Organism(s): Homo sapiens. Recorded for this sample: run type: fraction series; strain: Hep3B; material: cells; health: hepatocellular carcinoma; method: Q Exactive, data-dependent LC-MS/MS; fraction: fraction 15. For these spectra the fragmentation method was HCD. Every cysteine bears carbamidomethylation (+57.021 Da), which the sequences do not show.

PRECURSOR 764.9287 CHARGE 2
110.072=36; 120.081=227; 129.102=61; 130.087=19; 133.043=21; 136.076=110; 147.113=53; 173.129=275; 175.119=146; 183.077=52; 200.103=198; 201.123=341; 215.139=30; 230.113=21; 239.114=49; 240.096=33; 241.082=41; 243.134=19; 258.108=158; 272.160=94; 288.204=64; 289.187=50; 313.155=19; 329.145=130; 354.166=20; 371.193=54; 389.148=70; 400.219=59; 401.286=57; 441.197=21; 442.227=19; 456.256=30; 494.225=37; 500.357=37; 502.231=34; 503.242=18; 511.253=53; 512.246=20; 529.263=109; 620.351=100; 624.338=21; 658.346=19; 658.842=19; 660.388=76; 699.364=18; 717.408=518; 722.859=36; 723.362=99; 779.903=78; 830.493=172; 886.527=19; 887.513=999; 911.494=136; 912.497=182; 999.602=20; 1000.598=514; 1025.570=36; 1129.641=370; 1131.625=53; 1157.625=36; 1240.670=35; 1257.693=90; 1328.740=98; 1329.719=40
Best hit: SLAQELGLGCVLIR [99%]
Modifications: only the fixed ones
Elemental formula: C66H117N19O20S
Calculated mass: 1527.8443 Da
Precursor error: -0.9 ppm
Bonds covered: 12 of 13
From protein: Adenine phosphoribosyltransferase (APRT, P07741)
Order not fixed by the main ion series: S1-L2
Fragment ions: y8 at 887.51, y6 at 717.41, y9 at 1000.60, y10 at 1129.64, b2 at 201.12, a2 at 173.13, AQ internal at 200.10, y7 at 830.49, QE internal at 258.11, y1 at 175.12, AQE internal at 329.15, b5 at 529.26, y11-H2O++ at 620.35, y12 at 1328.74, b3 at 272.16, y11 at 1257.69, y5 at 660.39, y2 at 288.20, b4 at 400.22, y3 at 401.29, QEL internal at 371.19, b5-H2O at 511.25, y4 at 500.36, y11-NH3 at 1240.67, QE-H2O internal at 240.10, EL-CO internal at 215.14, QE-CO internal at 230.11, Imm-C(cam) at 133.04, b6-H2O at 624.34, LAQE internal at 442.23, EL internal at 243.13, b7 at 699.36